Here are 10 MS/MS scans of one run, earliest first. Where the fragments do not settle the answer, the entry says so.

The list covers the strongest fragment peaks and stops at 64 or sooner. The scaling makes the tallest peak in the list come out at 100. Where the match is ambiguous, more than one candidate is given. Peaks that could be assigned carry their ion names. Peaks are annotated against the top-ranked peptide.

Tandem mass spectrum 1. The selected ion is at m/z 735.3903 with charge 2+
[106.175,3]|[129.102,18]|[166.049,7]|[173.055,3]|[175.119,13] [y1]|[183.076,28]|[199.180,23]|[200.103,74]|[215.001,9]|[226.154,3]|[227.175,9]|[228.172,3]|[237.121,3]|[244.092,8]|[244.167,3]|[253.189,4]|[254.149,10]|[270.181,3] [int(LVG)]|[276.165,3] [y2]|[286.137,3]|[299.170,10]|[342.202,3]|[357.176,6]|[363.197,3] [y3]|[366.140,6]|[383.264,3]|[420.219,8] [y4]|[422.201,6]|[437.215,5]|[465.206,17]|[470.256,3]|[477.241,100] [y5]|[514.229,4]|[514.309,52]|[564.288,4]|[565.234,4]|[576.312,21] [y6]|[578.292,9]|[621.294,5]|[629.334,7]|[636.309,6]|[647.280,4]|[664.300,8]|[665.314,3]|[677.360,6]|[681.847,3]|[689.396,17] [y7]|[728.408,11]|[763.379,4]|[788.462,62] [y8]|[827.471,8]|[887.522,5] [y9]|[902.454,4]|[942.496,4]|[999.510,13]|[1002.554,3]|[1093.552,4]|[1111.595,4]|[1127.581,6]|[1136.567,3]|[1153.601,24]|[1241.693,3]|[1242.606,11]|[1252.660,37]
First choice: SEVHEVVLVGGSTR selected as M+1
Estimated probability: 99%
Mods: none; Explained intensity: 31%; Protein match: Heat shock protein 70 (PANT1444_LOCUS8562, A0A7S0EIJ5)

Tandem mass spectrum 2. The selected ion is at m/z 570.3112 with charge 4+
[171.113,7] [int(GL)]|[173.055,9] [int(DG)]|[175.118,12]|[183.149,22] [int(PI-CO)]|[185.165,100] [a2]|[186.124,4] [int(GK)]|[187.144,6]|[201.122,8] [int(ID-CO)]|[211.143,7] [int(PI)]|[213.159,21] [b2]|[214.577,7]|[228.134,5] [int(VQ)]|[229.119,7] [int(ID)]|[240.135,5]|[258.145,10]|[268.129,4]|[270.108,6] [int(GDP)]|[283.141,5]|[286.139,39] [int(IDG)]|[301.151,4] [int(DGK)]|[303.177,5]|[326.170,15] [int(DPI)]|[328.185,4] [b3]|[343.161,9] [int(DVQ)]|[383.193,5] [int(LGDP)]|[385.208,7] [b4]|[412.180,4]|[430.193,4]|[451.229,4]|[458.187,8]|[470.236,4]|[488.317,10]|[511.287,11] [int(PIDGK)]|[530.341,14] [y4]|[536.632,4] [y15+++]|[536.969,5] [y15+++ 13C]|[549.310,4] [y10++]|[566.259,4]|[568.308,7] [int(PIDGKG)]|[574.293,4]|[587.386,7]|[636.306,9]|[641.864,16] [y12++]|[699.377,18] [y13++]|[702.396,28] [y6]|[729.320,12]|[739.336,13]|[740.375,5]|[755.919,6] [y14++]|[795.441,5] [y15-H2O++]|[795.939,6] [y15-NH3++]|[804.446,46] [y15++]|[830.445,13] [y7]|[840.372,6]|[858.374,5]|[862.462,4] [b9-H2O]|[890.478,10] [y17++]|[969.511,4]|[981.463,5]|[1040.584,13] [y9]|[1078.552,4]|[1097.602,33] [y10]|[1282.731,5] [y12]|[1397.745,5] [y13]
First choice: VIDGLGDPIDGKGPIQGDVQRK selected as M+1
Estimated probability: 99%
Mods: none; Explained intensity: 76%; Protein match: ATP synthase subunit alpha (PANT1444_LOCUS12578, A0A7S0HS29)

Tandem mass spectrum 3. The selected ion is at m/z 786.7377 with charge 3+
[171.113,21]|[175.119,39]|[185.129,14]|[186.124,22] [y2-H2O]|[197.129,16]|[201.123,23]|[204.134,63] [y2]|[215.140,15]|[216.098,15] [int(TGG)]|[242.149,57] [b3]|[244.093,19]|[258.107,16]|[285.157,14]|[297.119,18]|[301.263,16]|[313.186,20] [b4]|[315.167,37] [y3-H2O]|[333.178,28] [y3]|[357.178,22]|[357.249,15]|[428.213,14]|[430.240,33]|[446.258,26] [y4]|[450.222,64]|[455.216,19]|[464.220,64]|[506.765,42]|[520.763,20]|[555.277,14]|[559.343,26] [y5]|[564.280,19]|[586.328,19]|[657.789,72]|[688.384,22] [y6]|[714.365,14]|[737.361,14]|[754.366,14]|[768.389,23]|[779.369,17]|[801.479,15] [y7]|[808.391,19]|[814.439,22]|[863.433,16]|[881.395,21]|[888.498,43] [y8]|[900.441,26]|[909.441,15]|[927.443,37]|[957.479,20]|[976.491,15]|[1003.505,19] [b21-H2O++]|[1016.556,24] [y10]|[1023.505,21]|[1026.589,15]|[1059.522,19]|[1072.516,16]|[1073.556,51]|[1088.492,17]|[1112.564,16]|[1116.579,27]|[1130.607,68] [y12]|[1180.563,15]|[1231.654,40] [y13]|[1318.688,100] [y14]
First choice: AGLAEKMSHISTGGGASLELLEGK selected as M+2
Estimated probability: 90%
Mods: none; Explained intensity: 36%; Protein match: Phosphoglycerate kinase (PANT1444_LOCUS16923, A0A7S0F4H3)

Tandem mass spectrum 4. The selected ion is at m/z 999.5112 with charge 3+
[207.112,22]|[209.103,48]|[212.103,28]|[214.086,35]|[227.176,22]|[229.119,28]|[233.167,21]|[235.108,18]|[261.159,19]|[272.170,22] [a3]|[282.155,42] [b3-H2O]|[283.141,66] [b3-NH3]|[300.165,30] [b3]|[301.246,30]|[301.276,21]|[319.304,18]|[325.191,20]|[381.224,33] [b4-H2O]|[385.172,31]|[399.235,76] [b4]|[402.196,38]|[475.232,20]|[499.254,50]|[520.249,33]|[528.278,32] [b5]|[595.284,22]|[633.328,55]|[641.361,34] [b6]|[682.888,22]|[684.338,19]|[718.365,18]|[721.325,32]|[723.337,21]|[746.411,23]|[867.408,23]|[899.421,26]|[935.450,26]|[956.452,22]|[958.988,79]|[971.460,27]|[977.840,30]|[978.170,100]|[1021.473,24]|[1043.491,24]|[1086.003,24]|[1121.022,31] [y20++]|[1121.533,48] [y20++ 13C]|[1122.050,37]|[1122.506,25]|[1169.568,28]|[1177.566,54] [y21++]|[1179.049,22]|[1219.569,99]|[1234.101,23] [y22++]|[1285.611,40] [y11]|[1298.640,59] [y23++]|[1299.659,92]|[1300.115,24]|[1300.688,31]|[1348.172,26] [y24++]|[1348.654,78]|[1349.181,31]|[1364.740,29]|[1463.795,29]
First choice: NGKVEIIANDQGNRVTPSYVAFTESER selected as M+2
Estimated probability: 60%

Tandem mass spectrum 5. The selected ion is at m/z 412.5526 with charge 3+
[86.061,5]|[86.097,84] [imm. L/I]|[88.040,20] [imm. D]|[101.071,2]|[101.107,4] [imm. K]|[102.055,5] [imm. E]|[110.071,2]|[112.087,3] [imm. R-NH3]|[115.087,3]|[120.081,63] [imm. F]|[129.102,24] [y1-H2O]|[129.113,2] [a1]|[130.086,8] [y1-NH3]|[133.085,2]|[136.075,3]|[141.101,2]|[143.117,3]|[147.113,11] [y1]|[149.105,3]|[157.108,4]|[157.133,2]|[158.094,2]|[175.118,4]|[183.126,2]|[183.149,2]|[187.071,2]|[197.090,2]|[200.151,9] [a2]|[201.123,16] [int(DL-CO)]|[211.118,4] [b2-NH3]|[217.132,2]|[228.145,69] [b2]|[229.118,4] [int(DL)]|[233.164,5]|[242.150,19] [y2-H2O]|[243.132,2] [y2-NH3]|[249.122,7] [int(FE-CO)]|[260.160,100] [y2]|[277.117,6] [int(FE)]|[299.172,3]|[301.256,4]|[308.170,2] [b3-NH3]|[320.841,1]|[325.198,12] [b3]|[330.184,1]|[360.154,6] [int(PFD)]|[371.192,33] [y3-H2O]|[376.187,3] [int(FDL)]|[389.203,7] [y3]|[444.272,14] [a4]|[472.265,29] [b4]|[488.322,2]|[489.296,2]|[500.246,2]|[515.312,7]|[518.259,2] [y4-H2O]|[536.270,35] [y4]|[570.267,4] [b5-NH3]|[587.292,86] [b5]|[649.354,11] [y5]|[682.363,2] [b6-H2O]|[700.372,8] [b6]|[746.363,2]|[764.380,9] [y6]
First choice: RAPFDLFEP[Oxidation]K
Estimated probability: 90%
Mods: oxidation on P9; Explained intensity: 90%

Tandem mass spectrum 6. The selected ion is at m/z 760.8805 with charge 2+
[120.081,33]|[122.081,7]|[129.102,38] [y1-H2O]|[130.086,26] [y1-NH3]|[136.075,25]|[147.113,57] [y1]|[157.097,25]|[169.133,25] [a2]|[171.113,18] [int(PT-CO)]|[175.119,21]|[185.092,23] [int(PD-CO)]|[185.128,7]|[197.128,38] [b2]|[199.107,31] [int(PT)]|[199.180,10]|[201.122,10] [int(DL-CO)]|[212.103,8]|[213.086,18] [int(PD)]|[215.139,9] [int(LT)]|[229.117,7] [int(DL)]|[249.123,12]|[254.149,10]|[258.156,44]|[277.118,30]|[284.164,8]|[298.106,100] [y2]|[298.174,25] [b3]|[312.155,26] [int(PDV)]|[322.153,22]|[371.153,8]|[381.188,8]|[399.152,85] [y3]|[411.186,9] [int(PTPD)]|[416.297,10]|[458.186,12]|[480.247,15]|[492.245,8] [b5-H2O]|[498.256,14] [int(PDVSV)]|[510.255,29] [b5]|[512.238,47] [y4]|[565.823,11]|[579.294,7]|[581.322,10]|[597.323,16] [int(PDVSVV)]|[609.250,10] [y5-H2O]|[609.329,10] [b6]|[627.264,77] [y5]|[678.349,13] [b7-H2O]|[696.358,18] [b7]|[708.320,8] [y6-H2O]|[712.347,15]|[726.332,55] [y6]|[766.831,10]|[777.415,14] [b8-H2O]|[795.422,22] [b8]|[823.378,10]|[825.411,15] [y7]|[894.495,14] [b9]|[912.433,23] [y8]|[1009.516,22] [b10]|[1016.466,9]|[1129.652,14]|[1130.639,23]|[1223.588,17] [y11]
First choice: VPTPDVSVVDLTC[Trioxidation]K
Estimated probability: 60%
Also possible: PVTPDVSVVDLTC[Trioxidation]K (prob. 25%)
The order of two neighbouring residues is in doubt.

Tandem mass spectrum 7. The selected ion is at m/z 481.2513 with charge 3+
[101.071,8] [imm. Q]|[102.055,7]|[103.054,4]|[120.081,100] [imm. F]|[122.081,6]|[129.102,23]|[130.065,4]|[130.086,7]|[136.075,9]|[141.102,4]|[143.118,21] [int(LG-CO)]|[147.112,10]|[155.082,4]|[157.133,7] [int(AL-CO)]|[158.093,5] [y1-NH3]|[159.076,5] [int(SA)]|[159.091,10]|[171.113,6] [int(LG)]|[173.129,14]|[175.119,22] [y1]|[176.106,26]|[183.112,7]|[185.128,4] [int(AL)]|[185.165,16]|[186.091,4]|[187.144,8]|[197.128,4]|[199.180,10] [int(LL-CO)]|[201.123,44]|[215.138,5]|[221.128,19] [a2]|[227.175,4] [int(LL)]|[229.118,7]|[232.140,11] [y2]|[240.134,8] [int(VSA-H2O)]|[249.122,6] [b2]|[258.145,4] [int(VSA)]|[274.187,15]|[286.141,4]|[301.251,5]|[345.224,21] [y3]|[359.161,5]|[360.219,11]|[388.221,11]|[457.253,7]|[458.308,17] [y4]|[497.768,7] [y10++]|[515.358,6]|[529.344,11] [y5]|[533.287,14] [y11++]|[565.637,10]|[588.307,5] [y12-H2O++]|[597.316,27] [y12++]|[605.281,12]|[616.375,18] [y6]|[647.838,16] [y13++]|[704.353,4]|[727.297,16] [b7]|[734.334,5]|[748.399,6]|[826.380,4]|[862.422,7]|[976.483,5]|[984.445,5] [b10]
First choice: FTQAGAEVSALLGR with a sodium ion in place of a proton (+21.982 Da); the site is not settled
Estimated probability: 90%
Protein match: ATP synthase subunit beta (PANT1444_LOCUS20575, A0A7S0I4T9)

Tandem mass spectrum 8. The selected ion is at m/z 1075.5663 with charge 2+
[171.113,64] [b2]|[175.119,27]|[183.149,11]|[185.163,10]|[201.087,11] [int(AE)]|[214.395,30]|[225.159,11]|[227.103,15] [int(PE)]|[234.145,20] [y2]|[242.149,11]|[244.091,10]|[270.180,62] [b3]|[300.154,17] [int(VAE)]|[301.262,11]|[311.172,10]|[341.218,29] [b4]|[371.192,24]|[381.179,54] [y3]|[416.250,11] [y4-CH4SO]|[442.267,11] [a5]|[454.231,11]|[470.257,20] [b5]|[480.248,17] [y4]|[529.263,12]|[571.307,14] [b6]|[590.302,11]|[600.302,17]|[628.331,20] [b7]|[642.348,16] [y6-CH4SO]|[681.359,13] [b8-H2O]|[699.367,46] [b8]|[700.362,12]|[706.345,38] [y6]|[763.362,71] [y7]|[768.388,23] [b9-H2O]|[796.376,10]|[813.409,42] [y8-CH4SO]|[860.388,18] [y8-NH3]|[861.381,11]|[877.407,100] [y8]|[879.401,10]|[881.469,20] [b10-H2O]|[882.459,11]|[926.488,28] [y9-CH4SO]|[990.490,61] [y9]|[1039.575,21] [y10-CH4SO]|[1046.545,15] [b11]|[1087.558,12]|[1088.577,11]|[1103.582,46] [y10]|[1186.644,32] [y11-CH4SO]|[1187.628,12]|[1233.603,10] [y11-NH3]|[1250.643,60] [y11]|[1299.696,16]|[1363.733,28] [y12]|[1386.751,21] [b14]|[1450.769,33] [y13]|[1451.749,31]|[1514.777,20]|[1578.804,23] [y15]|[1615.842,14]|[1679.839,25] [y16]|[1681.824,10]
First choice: AVVAETGASLFLINGPEVM[Oxidation]SK selected as M+1
Estimated probability: 99%
Mods: oxidation on M19; Explained intensity: 75%; Protein match: Vesicle-fusing ATPase (PANT1444_LOCUS8163, A0A7S0HIC7)

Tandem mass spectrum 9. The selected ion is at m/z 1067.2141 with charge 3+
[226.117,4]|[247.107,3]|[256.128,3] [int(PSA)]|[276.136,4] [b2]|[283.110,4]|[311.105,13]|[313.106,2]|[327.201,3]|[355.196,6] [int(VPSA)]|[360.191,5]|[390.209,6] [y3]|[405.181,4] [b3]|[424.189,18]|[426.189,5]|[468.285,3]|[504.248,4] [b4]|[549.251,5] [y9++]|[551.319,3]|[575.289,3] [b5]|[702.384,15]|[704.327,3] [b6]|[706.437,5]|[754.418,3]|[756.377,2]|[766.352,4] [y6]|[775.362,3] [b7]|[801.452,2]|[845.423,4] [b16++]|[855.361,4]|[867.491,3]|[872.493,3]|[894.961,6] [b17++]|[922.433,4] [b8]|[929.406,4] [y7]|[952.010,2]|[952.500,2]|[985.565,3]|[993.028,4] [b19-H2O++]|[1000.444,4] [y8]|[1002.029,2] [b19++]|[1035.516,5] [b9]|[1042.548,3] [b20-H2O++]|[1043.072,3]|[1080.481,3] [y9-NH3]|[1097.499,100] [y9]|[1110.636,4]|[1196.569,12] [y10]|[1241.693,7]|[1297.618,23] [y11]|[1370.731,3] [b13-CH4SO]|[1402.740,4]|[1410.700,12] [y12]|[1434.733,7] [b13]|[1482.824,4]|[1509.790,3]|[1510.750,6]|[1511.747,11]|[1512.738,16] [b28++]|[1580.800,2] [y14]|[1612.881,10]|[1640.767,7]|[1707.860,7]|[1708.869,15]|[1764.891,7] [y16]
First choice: M[Oxidation]KEVAEAFLGKDVPSAVITVPAYFNDSQR selected as M+1
Estimated probability: 99%
Mods: oxidation on M1; Explained intensity: 59%; Protein match: Heat shock protein 70 (PANT1444_LOCUS8552, A0A7S0HJD5)

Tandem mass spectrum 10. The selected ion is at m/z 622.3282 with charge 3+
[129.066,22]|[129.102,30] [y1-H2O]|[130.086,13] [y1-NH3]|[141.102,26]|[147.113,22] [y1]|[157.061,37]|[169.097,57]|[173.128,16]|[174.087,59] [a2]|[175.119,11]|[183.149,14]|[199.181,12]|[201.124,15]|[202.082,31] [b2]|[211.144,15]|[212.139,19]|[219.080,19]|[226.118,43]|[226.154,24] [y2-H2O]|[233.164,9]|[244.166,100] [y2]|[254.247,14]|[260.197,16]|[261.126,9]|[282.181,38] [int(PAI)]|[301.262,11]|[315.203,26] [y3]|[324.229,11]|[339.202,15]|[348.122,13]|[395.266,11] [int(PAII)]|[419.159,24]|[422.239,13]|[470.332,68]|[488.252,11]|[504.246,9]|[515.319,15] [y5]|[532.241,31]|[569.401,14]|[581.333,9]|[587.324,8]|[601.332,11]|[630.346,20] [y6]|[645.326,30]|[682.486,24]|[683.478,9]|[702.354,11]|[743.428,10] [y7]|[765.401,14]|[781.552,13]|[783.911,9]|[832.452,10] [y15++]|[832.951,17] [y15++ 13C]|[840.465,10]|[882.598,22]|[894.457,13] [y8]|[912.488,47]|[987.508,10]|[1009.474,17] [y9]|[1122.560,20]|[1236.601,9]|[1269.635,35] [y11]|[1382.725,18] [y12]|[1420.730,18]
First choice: NSPAIIFIDEIDSIAPK with a sodium ion in place of a proton (+21.982 Da); the site is not settled
Estimated probability: 90%

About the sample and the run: Sample details: method: Q Exactive HF. Digestion was done with trypsin. MS/MS fragmentation: HCD.